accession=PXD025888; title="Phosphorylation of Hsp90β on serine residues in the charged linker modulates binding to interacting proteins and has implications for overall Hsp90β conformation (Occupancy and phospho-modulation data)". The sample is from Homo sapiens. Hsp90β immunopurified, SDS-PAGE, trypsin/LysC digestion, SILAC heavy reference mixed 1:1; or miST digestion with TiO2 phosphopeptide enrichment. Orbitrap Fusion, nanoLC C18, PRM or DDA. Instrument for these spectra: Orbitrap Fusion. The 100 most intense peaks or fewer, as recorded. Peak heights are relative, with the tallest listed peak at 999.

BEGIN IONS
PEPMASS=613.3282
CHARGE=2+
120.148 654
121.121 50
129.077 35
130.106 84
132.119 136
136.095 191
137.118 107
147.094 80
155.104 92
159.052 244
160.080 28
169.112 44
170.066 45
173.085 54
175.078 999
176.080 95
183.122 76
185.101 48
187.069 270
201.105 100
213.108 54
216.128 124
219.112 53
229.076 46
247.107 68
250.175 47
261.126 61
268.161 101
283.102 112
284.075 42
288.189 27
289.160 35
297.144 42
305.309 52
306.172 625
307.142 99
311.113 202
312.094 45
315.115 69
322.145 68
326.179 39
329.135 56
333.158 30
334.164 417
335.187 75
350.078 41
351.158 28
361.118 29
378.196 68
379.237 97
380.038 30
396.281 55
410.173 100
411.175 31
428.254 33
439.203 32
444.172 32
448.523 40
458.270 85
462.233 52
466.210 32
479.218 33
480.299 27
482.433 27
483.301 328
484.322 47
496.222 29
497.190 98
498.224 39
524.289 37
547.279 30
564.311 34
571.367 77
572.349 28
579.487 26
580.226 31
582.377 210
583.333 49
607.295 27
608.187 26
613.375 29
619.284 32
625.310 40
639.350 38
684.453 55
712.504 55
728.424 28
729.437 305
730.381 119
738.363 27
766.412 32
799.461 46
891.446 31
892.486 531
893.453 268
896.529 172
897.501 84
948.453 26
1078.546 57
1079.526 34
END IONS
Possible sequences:
1. FWYFVSQLK[Label:13C(6)15N(2)] [99%]
Modified residues: a heavy SILAC label on K9; Elemental formula: C57[13C]6H84N10[15N]2O13; Precursor error: -0.4 ppm; Matched intensity: 28%; Bonds covered: 6 of 8; Protein's organism: Homo sapiens; Order not shown by the fragments: Q7-K9
Fragment assignments:
| m/z | ion |
|---|---|
| 137.118 | y1-18 |
| 306.172 | a2 |
| 334.164 | b2 |
| 379.237 | y3-17 |
| 396.281 | y3 |
| 428.254 | internal VSQL |
| 462.233 | internal FVSQ |
| 479.218 | b3-18 |
| 483.301 | y4 |
| 582.377 | y5 |
| 729.437 | y6 |
| 892.486 | y7 |
| 1078.546 | y8 |